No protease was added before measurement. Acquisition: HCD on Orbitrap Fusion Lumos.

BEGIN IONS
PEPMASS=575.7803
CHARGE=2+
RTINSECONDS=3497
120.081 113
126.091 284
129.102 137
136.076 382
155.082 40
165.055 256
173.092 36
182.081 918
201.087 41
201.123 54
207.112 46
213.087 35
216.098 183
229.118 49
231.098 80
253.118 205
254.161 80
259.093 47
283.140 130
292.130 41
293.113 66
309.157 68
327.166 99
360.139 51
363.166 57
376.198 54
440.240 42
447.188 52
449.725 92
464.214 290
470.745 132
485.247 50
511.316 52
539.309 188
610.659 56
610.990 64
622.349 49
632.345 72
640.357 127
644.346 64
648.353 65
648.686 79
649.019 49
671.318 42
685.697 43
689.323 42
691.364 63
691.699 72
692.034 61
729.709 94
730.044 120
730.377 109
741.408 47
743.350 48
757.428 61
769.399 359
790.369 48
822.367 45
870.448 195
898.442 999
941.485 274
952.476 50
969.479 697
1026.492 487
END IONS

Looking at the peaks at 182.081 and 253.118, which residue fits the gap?
The residue matching the gap of 71.037 is alanine (A), residue mass 71.037.

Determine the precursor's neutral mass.
By the relation M = (m/z − 1.00728) × 2, M is 1149.546 Da.

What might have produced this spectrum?
RPWVTEEAY
Reliability: 99%

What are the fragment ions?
{"136.076": "imm Y", "173.092": "internal EA-CO", "182.081": "y1", "201.087": "internal EA", "201.123": "internal VT", "213.087": "internal TE-H2O", "231.098": "internal TE", "253.118": "y2", "254.161": "b2", "259.093": "internal EE", "360.139": "internal TEE", "376.198": "b6-H2O++", "440.240": "b3", "449.725": "b7++", "485.247": "b8++", "511.316": "a4", "539.309": "b4", "622.349": "b5-H2O", "640.357": "b5", "741.408": "a6", "769.399": "b6", "870.448": "a7", "898.442": "b7", "941.485": "a8", "969.479": "b8"}

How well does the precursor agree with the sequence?
The error is +0.5 ppm, given a calculated m/z of 575.7800.

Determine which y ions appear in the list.
y1 and y2.

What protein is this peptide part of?
Filamin-B (FLNB, O75369), residues 1725 to 1733.

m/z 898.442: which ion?
The peak at m/z 898.442 belongs to b7, i.e. the first 7 residues (RPWVTEE), charge 1+.